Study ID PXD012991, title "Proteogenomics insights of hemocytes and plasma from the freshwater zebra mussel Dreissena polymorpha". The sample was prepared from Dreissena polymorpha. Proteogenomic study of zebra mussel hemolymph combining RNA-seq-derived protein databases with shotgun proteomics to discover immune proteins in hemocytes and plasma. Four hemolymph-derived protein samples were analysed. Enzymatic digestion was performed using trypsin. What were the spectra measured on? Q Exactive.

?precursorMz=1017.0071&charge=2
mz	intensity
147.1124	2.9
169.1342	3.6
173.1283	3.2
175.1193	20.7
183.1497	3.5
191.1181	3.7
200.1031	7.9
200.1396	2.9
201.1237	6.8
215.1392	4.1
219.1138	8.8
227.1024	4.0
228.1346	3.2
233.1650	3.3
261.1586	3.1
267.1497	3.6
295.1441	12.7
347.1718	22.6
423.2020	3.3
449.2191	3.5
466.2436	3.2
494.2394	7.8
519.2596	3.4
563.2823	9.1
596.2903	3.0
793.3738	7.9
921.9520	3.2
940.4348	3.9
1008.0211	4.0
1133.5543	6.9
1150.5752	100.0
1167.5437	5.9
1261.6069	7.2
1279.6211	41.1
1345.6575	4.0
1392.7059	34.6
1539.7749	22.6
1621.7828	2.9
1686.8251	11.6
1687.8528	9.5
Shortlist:
- FAQFFLEPLFTESATER: 99%
Modifications: none | Elemental formula: C96H137N21O28 | Calculated monoisotopic mass: 2031.9942 Da | Explained intensity: 83% | Bond coverage: 10 of 16 | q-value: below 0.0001 | Protein's organism: Dreissena polymorpha | Precursor neutral mass: 2032.000 Da | Residues the ladder does not order: F1-A2, P8-L9, T11-E12, S13-E16
Fragment matches: 175.1193 y1+; 191.1181 a2+; 200.1031 internal AQ; 219.1138 b2+; 227.1024 internal EP; 233.1650 internal FL-CO; 261.1586 internal FL; 267.1497 internal FF-CO; 295.1441 internal FF; 347.1718 b3+; 423.2020 internal QFF; 466.2436 a4+; 494.2394 b4+; 563.2823 y5+; 793.3738 y7+; 940.4348 y8+; 1133.5543 y10-NH3+; 1150.5752 y10+; 1261.6069 y11-H2O+; 1279.6211 y11+; 1392.7059 y12+; 1539.7749 y13+; 1686.8251 y14+